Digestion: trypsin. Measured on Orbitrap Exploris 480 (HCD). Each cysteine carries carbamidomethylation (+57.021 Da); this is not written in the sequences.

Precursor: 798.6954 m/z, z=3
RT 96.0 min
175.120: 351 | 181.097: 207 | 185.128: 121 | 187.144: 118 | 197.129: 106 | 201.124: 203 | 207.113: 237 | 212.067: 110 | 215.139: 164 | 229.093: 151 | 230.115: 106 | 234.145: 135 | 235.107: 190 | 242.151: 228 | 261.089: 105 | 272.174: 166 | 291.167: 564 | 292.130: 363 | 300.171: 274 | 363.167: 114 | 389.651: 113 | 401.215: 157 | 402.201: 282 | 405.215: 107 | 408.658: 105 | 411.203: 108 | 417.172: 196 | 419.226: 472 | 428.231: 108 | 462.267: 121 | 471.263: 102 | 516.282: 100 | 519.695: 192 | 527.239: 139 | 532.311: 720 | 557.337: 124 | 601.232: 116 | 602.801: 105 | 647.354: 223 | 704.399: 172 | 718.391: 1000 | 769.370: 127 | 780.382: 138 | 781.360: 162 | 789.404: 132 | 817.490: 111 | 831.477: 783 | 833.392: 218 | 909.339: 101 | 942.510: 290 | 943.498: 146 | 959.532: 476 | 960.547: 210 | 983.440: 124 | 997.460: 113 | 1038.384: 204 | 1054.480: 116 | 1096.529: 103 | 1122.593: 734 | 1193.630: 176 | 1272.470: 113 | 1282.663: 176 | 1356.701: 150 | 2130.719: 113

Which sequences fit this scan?
- NNKM[Oxidation]NCMEYAYQLWLQGSK: high
- NNKMNCM[Oxidation]EYAYQLWLQGSK: very low

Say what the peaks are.
207.113 = int YA-CO, 212.067 = b2-NH3, 229.093 = b2, 234.145 = y2, 235.107 = int YA, 242.151 = int QL, 261.089 = int ME, 272.174 = int LW-CO, 291.167 = y3, 292.130 = int YQ, 300.171 = int LW, 363.167 = int AYQ, 389.651 = b6²⁺, 401.215 = y4-H2O, 402.201 = y4-NH3, 405.215 = int YQL, 419.226 = y4, 428.231 = int QLW, 471.263 = y8-H2O²⁺, 519.695 = b8²⁺, 532.311 = y5, 601.232 = b9²⁺, 718.391 = y6, 831.477 = y7, 909.339 = b7, 942.510 = y8-NH3, 959.532 = y8, 1038.384 = b8, 1122.593 = y9, 1193.630 = y10, 1272.470 = b10, 1356.701 = y11

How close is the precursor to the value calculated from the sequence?
The error is +1.7 ppm, given a calculated m/z of 798.6940.

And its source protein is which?
Low molecular mass lipoprotein 3 (LP3, Q00802), residues 69 to 87 (other genes whose proteins hold it: 7).

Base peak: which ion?
m/z 718.391, ion y6, the last 6 residues (WLQGSK), charge 1+.